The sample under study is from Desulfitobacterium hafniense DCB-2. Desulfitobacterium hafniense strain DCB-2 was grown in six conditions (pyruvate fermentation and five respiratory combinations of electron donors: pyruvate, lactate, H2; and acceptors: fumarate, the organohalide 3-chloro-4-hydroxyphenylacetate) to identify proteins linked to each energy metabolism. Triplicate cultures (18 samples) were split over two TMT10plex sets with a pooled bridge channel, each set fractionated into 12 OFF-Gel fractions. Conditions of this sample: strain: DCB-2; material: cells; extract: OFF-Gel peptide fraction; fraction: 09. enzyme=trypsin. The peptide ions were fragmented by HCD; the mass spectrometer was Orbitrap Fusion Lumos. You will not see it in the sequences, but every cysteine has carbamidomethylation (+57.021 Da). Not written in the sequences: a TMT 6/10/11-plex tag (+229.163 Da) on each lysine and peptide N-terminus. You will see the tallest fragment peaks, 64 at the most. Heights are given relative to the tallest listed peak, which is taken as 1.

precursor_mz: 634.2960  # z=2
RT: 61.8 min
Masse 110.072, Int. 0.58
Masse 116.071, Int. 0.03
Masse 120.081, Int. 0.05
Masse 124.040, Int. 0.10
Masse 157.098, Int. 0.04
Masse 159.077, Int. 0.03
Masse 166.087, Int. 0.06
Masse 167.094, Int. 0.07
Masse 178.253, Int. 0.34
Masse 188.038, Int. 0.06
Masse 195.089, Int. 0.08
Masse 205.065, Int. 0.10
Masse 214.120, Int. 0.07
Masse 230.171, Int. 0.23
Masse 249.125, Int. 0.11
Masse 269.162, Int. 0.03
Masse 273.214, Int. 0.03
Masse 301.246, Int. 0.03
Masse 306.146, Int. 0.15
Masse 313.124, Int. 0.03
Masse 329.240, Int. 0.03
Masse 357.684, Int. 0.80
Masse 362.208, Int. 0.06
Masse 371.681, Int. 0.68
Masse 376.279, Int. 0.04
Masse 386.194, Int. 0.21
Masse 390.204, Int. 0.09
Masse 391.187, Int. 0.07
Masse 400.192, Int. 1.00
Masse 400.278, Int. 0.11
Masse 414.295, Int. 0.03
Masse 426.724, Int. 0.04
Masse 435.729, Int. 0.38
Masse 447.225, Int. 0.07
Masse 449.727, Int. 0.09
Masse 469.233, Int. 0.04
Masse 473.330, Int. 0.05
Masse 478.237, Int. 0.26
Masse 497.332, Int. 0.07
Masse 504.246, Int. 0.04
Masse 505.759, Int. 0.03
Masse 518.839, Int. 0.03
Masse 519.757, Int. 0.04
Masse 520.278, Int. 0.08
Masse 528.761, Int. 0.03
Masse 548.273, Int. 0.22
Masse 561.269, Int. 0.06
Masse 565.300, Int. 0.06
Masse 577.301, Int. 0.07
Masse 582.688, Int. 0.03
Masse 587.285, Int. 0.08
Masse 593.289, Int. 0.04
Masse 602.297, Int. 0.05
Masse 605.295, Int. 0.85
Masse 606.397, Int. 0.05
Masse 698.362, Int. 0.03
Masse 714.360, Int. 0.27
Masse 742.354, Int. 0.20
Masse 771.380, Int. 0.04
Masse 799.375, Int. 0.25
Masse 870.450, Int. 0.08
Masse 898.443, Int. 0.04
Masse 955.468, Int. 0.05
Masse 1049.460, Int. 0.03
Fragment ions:
  166.087 y1
  313.124 y2
  390.204 b1
  447.225 b2
  548.273 b3
  605.295 b4
  742.354 b5
  371.681 b5(2+)
  799.375 b6
  400.192 b6(2+)
  898.443 b7
  449.727 b7(2+)
  955.468 b8
  478.237 b8(2+)
  249.125 y2-CH4SO
  306.146 y3-CH4SO
  587.285 b4-H2O
  391.187 b6-H2O(2+)
  469.233 b8-H2O(2+)
  362.208 a1
  520.278 a3
  577.301 a4
  714.360 a5
  771.380 a6
  870.450 a7
  602.297 p-CH4SO(2+)
  157.098 internal GV
  159.077 internal GT
  167.094 internal GH-CO
  195.089 internal GH
  205.065 internal GM(+15.99)
  214.120 internal GVG
  110.072 Imm-H
  120.081 Imm-F
  230.171 cleaved tag
Candidate: CGTGHGVGM(+15.99)F
ID confidence: very high
Calculated mass: 1266.5688 Da
Intensity explained: 69%
Cleavages seen: 9 of 9
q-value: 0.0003
Protein: Peptidase M24 (Dhaf_4587, B8FWU0)
Organism: Desulfitobacterium hafniense
Specificity: one end was not made by the enzyme
Residues whose order the peaks leave open: none